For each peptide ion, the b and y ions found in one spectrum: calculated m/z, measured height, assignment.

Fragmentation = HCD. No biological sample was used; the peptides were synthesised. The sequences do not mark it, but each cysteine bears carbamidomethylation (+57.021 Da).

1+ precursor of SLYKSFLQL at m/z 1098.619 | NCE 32
201.12 | 56 = b2
260.16 | 9 = y2
364.19 | 41 = b3
492.28 | 29 = b4
579.31 | 100 = b5
726.38 | 49 = b6
735.44 | 42 = y6
839.47 | 48 = b7
898.50 | 17 = y7
967.52 | 20 = b8

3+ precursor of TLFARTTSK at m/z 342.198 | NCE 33
147.11 | 100 = y1
215.14 | 22 = b2
234.14 | 32 = y2
332.19 | 22 = y6^2
405.73 | 54 = y7^2
436.24 | 10 = y4
592.34 | 28 = y5
663.38 | 78 = y6
810.45 | 42 = y7

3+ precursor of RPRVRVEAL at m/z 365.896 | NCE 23
132.10 | 100 = y1
203.14 | 23 = y2
205.63 | 22 = b3^2
254.16 | 6 = b2
333.22 | 17 = b5^2
382.75 | 9 = b6^2
421.76 | 17 = y7^2
447.28 | 40 = b7^2
470.29 | 73 = y8^2
482.79 | 77 = b8^2
686.42 | 20 = y6

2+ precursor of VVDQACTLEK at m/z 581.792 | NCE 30
147.11 | 4 = y1
199.14 | 28 = b2
276.16 | 4 = y2
314.17 | 5 = b3
389.24 | 6 = y3
425.21 | 1 = y7^2
442.23 | 1 = b4
482.72 | 1 = y8^2
490.29 | 7 = y4
513.27 | 1 = b5
650.32 | 14 = y5
721.35 | 25 = y6
849.41 | 14 = y7
964.44 | 100 = y8
1063.51 | 14 = y9

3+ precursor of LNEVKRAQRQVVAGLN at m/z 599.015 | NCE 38
133.06 | 93 = y1
228.13 | 12 = b2
246.14 | 5 = y2
357.18 | 9 = b3
374.20 | 1 = y4
456.25 | 1 = b4
548.32 | 8 = b9^2
606.35 | 1 = y11^2
612.35 | 8 = b10^2
661.89 | 15 = b11^2
670.40 | 3 = y12^2
711.42 | 16 = b12^2
719.93 | 6 = y13^2
740.44 | 2 = b6
746.94 | 9 = b13^2
775.45 | 100 = b14^2
784.46 | 11 = y14^2
811.48 | 1 = b7
831.99 | 13 = b15^2
841.48 | 10 = y15^2
1055.60 | 1 = y10
1095.64 | 1 = b9

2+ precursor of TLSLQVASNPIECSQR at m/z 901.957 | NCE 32
175.12 | 9 = y1
215.14 | 27 = b2
302.17 | 28 = b3
303.18 | 6 = y2
390.21 | 8 = y3
415.26 | 6 = b4
543.31 | 9 = b5
550.24 | 21 = y4
642.38 | 7 = b6
679.28 | 16 = y5
713.42 | 1 = b7
792.37 | 4 = y6
889.42 | 88 = y7
914.49 | 1 = b9
1003.46 | 31 = y8
1090.49 | 61 = y9
1161.53 | 100 = y10
1260.60 | 59 = y11
1388.66 | 28 = y12
1501.74 | 3 = y13
1588.77 | 6 = y14